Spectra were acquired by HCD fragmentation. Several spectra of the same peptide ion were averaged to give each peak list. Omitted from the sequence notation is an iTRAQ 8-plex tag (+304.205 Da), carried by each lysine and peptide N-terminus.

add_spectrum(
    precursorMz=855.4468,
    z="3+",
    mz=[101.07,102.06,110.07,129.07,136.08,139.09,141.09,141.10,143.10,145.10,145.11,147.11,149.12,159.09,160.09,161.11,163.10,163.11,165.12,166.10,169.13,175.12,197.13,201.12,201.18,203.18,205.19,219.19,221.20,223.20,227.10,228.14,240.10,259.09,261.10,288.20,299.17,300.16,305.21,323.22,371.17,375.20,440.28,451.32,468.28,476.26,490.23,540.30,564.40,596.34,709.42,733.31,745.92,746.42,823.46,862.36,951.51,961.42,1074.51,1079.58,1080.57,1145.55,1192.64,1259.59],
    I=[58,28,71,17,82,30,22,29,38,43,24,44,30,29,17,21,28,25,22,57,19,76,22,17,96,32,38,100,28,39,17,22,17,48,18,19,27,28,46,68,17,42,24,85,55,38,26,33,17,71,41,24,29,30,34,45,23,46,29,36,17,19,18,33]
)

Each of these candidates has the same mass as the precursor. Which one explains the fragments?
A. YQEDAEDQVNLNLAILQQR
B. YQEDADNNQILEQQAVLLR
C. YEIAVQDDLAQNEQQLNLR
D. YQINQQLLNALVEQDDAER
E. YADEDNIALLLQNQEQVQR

Candidate D, YQINQQLLNALVEQDDAER.

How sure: confident
Fragment ions:
101.07	imm. Q
102.06	imm. E
136.08	imm. Y
175.12	y1
299.17	int LNA
305.21	tag ion
371.17	int NQQ
375.20	y3
440.28	a1
468.28	b1
490.23	y4
596.34	b2
709.42	b3
733.31	y6
823.46	b4
862.36	y7
951.51	b5
961.42	y8
1074.51	y9
1079.58	b6
1080.57	b6 M+1
1145.55	y10
1259.59	y11